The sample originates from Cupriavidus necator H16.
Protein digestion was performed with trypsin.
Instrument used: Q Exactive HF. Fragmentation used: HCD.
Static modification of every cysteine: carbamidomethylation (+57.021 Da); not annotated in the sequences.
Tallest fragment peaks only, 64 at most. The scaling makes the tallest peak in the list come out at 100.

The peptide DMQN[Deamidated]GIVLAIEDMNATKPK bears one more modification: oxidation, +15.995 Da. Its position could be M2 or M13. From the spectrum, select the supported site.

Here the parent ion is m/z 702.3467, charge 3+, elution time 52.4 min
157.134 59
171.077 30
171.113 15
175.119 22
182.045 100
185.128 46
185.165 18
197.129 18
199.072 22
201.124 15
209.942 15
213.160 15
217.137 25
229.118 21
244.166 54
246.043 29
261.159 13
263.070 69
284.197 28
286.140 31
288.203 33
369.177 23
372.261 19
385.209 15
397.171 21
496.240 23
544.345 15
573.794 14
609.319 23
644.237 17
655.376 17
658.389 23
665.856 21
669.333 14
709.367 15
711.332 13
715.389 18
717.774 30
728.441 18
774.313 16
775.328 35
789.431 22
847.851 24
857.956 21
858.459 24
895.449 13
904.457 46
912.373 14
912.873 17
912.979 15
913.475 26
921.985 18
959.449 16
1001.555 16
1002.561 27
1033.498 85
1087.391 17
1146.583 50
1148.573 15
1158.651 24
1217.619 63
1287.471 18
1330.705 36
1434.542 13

Position of the modification: M2. Written out: DM[Oxidation]QN[Deamidated]GIVLAIEDMNATKPK. Checked against b(2) at 263.070, y(9) at 1033.498 and y(11) at 1217.619: M2 fits, no fit for M13.

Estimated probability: 0.95
Explained peaks: 244.166 is y(2); 372.261 is y(3); 544.345 is y(5); 658.389 is y(6); 789.431 is y(7); 904.457 is y(8); 1033.498 is y(9); 1146.583 is y(10); 573.794 is y(10) 2+; 1217.619 is y(11); 609.319 is y(11) 2+; 1330.705 is y(12); 665.856 is y(12) 2+; 715.389 is y(13) 2+; 857.956 is y(16) 2+; 921.985 is y(17) 2+; 263.070 is b(2); 775.328 is b(7); 959.449 is b(9); 912.979 is y(17)-H2O 2+; 913.475 is y(17)-NH3 2+; 199.072 is b(2)-CH4SO; 711.332 is b(7)-CH4SO; 895.449 is b(9)-CH4SO; 157.134 is int(LA-CO); 171.113 is int(GI); 185.128 is int(LA); 185.165 is int(IV-CO); 213.160 is int(IV); 284.197 is int(VLA); 286.140 is int(N[Deamidated]GI); 385.209 is int(N[Deamidated]GIV); 858.459 is y(16) 2+ isotope